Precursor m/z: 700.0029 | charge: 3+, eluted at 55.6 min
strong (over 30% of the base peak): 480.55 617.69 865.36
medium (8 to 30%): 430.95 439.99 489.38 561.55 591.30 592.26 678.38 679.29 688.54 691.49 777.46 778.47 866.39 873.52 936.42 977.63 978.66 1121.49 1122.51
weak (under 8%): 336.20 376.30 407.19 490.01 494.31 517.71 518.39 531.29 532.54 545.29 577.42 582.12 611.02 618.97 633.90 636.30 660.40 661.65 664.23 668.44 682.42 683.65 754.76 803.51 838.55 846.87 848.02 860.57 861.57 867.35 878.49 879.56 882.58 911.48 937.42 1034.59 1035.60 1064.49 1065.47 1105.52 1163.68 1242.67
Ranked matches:
1. [TMT6plex]-SPYTVTVGQAC[Carbamidomethyl]N[Deamidated]PSAC[Carbamidomethyl]R (prob. 75%)
2. [TMT6plex]-SPYTVTVGQAC[Carbamidomethyl]NPSAC[Carbamidomethyl]R[Deamidated] (prob. 10%)
Source protein: Filamin-A (FLNA, P21333)
Protein positions: 468-484
Organism: Homo sapiens
Measured neutral mass: 2096.987 Da
Assigned peaks (first sequence): 865.36 y7, 936.42 y8, 1064.49 y9, 1121.49 y10, 561.55 y10^2, 611.02 y11^2, 577.42 b3, 678.38 b4, 777.46 b5, 878.49 b6, 439.99 b6^2, 977.63 b7, 489.38 b7^2, 1034.59 b8, 617.69 b10^2, 803.51 b13^2, 660.40 b4-H2O, 860.57 b6-H2O, 688.54 b11-H2O^2, 873.52 b15-H2O^2, 866.39 y7 13C, 879.56 b6 13C, 1065.47 y9 13C

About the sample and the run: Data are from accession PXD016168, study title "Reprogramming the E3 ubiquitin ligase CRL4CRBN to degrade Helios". Sample from Homo sapiens. Conditions of this sample: run type: fraction series; strain: Jurkat; material: cells; health: T-cell acute lymphoblastic leukemia cell line; time: 4 hours; tmt channels: vehicle (DMSO) x3, ALV1 1 µM, ALV2 1 µM; fraction: 10. The digestion used trypsin. For these measurements the instrument was Orbitrap Fusion Lumos and fragmentation was done by CID. MS2 resolution: low (0.5 m/z tolerance).